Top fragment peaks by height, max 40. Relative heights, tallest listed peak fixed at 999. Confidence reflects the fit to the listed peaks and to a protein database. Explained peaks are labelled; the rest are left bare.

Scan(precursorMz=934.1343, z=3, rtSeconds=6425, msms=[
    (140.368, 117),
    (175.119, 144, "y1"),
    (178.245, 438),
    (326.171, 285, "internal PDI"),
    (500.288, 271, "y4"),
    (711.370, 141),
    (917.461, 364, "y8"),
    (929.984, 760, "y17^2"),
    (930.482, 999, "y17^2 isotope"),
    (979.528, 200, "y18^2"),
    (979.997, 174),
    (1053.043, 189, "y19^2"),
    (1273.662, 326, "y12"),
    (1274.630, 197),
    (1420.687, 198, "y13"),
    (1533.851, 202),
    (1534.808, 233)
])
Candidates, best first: {"ASAGYM(ox)VFVPDILFGDAISSDKPIDR": 0.90}
Modifications: oxidation on M6
Precursor mass error: +0.8 ppm
Bond coverage: 8 of 25
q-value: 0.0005
Termini: one end was not made by the enzyme
Residues the ladder does not order: A1-V7, P10-L13, G15-I18, S19-K22, P23-D25

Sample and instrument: The sample: organism: Saccharomyces cerevisiae. The sample was digested using trypsin. The spectra were recorded with HCD fragmentation.